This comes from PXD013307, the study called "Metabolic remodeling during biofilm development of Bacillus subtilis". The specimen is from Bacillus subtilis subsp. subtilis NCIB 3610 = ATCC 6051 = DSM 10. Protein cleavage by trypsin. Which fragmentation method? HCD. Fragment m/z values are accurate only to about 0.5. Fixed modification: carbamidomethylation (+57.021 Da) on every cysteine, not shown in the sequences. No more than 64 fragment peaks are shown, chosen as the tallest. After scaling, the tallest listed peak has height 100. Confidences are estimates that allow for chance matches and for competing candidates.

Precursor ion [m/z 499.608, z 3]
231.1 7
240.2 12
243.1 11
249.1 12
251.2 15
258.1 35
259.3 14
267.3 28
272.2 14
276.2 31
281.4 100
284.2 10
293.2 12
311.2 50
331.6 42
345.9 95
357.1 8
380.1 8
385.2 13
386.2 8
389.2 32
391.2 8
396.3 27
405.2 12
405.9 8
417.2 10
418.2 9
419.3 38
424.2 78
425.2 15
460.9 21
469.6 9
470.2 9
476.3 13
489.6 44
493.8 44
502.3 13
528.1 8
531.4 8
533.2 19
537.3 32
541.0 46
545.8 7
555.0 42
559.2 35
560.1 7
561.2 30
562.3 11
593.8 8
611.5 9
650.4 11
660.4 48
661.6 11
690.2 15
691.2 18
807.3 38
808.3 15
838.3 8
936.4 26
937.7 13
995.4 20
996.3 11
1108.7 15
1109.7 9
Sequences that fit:
1. QS(-h2o)IIHEFTGLLEK (probable, 85%)
Mods: dehydration on S2 | Elemental formula: C69H109N17O20 | Share of listed intensity explained: 65% | Bonds covered: 10 of 12 | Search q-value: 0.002 | Protein match: Coproheme decarboxylase (chdC, P39645) | Residues: 40-52 | Protein's organism: Bacillus subtilis
Explained peaks: 276.2 y2, 281.4 b5 2+, 293.2 b3-H2O, 311.2 b3, 345.9 b6 2+, 389.2 y3, 419.3 b7 2+, 424.2 b4, 425.2 b4 iso1, 460.9 b8-H2O 2+, 469.6 b8 2+, 493.8 precursor-H2O 3+, 502.3 y4, 528.1 y9-H2O 2+, 533.2 a5, 537.3 y9 2+, 545.8 b10-H2O 2+, 555.0 b10 2+, 559.2 y5, 560.1 y5 iso1, 561.2 b5, 562.3 b5 iso1, 593.8 y10 2+, 611.5 b11 2+, 650.4 y11 2+, 660.4 y6, 690.2 b6, 807.3 y7, 808.3 y7 iso1, 936.4 y8, 995.4 b9, 996.3 b9 iso1